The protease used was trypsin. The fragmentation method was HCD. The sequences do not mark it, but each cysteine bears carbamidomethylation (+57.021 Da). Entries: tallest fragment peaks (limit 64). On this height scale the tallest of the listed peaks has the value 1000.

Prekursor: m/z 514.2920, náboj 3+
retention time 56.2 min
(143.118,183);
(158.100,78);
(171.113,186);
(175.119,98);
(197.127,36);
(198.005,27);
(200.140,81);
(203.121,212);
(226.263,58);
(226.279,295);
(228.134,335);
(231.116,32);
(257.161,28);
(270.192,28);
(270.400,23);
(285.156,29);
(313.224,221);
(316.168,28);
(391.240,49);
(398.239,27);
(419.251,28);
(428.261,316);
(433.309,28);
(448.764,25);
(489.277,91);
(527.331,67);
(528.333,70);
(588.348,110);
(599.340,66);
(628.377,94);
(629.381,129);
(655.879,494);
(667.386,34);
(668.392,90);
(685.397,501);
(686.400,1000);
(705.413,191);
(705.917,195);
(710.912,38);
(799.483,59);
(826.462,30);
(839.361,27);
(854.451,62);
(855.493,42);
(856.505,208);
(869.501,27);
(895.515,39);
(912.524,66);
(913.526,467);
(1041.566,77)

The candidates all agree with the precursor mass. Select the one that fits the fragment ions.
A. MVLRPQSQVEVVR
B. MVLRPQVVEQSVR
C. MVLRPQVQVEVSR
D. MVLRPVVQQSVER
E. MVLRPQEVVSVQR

Result: E, MVLRPQEVVSVQR.

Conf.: 0.99
Ions assigned: 655.88 y11++; 203.12 a2; 705.92 y12++ 13C; 705.41 y12++; 588.35 y5; 175.12 y1; 489.28 y4; 1041.57 y9; 599.34 y10++; 854.45 b7; 231.12 b2; 826.46 a7